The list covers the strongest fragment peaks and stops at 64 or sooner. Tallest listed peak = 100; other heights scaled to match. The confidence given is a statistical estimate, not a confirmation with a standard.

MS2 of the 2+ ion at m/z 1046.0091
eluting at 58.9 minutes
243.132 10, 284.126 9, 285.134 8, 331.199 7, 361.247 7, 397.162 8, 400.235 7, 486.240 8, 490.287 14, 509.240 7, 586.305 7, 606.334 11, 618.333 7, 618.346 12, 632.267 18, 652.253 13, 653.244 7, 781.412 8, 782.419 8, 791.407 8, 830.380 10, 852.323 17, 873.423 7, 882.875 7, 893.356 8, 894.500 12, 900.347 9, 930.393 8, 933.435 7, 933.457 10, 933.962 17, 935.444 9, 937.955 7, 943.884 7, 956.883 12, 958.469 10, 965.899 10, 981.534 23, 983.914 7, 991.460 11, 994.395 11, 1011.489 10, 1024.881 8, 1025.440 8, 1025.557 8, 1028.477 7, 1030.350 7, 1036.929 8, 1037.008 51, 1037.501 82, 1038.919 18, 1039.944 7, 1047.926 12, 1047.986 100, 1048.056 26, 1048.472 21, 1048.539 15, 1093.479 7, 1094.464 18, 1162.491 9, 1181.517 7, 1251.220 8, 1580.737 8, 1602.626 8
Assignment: QPGPEC[Carbamidomethyl]AEQLSIYQETLK - 90%
Formula: C90H143N23O32S
Calculated monoisotopic mass: 2089.9990 Da
Matched intensity: 34%
Cleavages seen: 8 of 17
Precursor neutral mass: 2090.004 Da
Stretches of unproven order: Q1-P2, G3-E5, C6-L10, T16-K18
Assigned peaks:
m/z 284.126: int GPE
m/z 361.247: y3
m/z 490.287: y4
m/z 509.240: b5
m/z 618.346: y5
m/z 652.253: b6-NH3
m/z 781.412: y6
m/z 852.323: b8-NH3
m/z 894.500: y7
m/z 933.457: y16++
m/z 933.962: y16++ M+1
m/z 981.534: y8
m/z 1037.008: precursor-H2O++
m/z 1037.501: precursor-NH3++
m/z 1093.479: b10-NH3

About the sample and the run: Biological source: Adineta vaga. Conditions of this sample: material: whole animal soluble protein extract. The digest was prepared with trypsin. What were the spectra measured on? timsTOF Pro.